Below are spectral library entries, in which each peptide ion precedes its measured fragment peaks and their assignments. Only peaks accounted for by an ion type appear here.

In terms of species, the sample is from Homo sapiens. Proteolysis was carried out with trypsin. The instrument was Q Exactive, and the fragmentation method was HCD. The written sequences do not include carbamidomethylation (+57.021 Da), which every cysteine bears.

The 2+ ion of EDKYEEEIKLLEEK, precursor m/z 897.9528
129.10[9999] [y1-H2O]  130.09[713] [y1-NH3]  147.11[1500] [y1]  244.13[706] [int(DK)]  258.14[2277] [y2-H2O]  276.16[2864] [y2]
355.16[1199] [b3-H2O]  373.17[812] [b3]  387.19[1991] [y3-H2O]  405.20[1793] [y3]  518.22[2496] [b4-H2O]  518.28[2318] [y4]
536.23[2379] [b4]  613.35[1054] [y5-H2O]  631.37[2642] [y5]  647.27[987] [b5-H2O]  665.28[1348] [b5]  711.87[798] [y11^2]
759.46[2605] [y6]  775.92[3851] [y12^2]  794.32[722] [b6]  833.43[1133] [y13^2]  872.54[1937] [y7]  888.95[8328] [p-H2O^2]
905.35[654] [b7-H2O]  923.36[902] [b7]  1001.59[2172] [y8]  1018.43[1205] [b8-H2O]  1036.45[1245] [b8]  1130.63[3490] [y9]
1241.66[865] [y10-H2O]  1259.67[4944] [y10]  1277.63[1150] [b10]  1390.71[1084] [b11]  1422.73[4702] [y11]  1519.75[1015] [b12]
ID confidence: 99%

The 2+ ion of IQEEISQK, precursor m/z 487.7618
101.07[531] [imm Q]  129.10[2384] [y1-H2O]  130.09[986] [y1-NH3]  147.11[1738] [y1]  216.10[940] [int(SQ)]  225.12[1769] [b2-NH3]
241.08[886] [int(EE-H2O)]  242.15[2893] [b2]  257.16[963] [y2-H2O]  258.11[467] [int(QE)]  258.14[1022] [y2-NH3]  259.09[903] [int(EE)]
275.17[1108] [y2]  354.17[533] [b3-NH3]  362.20[5239] [y3]  371.19[457] [b3]  372.18[611] [int(EEI)]  387.15[517] [int(QEE)]
422.21[3547] [y7-H2O^2]  475.29[2531] [y4]  483.21[453] [b4-NH3]  500.23[546] [b4]  586.32[478] [y5-H2O]  604.33[2578] [y5]
715.36[1744] [y6-H2O]  733.37[9999] [y6]  843.42[1084] [y7-H2O]  844.40[5375] [y7-NH3]  861.43[3918] [y7]
ID confidence: 99%

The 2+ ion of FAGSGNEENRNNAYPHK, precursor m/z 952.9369
110.07[695] [imm H]  120.08[629] [imm F]  191.12[363] [a2]  207.12[1502] [int(PH-CO)]  219.11[388] [b2]  235.12[4997] [int(PH)]
266.16[983] [y2-H2O]  284.17[1832] [y2]  363.21[1903] [y3-H2O]  381.22[9603] [y3]  544.29[783] [y4]  681.29[649] [b13^2]
815.37[370] [y14^2]  843.88[822] [y15^2]  879.40[447] [y16^2]  879.88[1407] [b16^2]  943.93[2075] [p-H2O^2]  944.42[4468] [p-NH3^2]
1113.55[584] [y9]  1242.60[393] [y10]  1290.54[544] [b12]  1333.59[662] [a13]  1361.58[1729] [b13]  1496.65[3488] [a14]
1507.62[805] [b14-NH3]  1524.64[9999] [b14]
ID confidence: 99%

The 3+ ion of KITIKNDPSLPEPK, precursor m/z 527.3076
101.11[518] [a1]  129.10[9999] [y1-H2O]  130.09[528] [y1-NH3]  147.11[1293] [y1]  185.09[494] [int(PS)]  187.14[1543] [int(IT-CO)]
199.11[618] [int(PE-CO)]  215.14[774] [int(IT)]  226.15[1340] [y2-H2O]  227.10[1327] [int(PE)]  242.19[748] [b2]  244.17[7353] [y2]
358.17[893] [int(KND)]  384.22[1143] [y7^2]  398.73[773] [b7-NH3^2]  407.24[980] [b7^2]  456.32[569] [b4]  470.26[4023] [y4]
524.27[773] [int(PSLPE)]  562.80[1055] [y10^2]  583.34[929] [y5]  669.87[895] [y12^2]  670.37[1759] [y6]  726.41[590] [y13^2]
767.43[5288] [y7]  813.48[847] [b7]  882.45[671] [y8]  996.50[1210] [y9]  1124.59[679] [y10]
ID confidence: 99%